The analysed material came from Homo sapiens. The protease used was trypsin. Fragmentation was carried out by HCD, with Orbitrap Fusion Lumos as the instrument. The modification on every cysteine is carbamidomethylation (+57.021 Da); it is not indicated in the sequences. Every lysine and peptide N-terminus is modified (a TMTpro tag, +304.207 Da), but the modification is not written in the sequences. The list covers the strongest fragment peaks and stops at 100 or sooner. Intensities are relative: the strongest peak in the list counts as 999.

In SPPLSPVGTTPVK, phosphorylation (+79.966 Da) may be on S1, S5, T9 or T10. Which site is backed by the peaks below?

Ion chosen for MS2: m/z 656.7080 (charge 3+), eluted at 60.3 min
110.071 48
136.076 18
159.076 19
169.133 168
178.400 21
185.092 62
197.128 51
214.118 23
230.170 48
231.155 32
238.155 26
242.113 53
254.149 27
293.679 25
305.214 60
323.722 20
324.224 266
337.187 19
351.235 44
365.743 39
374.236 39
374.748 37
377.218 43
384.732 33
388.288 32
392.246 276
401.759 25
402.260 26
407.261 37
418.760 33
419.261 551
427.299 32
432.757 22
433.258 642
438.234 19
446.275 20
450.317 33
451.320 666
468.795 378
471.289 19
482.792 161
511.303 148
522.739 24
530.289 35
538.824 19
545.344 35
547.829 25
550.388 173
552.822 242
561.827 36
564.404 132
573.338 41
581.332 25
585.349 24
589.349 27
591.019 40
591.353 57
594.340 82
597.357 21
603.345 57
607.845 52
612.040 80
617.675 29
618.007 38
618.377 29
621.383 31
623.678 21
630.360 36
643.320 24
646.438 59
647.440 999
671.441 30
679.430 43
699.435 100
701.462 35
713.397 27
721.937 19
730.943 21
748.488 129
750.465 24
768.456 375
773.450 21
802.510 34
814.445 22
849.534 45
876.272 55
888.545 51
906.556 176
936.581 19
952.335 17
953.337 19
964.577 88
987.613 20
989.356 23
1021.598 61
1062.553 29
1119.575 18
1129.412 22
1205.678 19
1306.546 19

The signal assigned to b1+ at 392.246 and b4+ at 699.435 is compatible with S5 and not with S1. A fit to y5+ at 849.534, y6+ at 906.556 and b7+ at 1062.553 is obtained with S5 and not with T9. On the basis of y4+ at 748.488, y5+ at 849.534 and y6+ at 906.556, the site that fits is S5, not T10. The modified site is S5, giving SPPLS[Phospho]PVGTTPVK.

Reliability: firm, 99%
Marked peaks:
451.32,y1+
550.39,y2+
647.44,y3+
324.22,y3++
748.49,y4+
374.75,y4++
849.53,y5+
906.56,y6+
392.25,b1+
699.44,b4+
1062.55,b7+
1119.58,b8+
365.74,y4-H2O++
888.55,y6-H2O+
987.61,y7-H2O+
471.29,b2-H2O+
768.46,b5-H3PO4+
964.58,b7-H3PO4+
1021.60,b8-H3PO4+
671.44,a4+
159.08,internal-GT
169.13,internal-PV-CO
197.13,internal-PV
254.15,internal-PVG
305.21,intact tag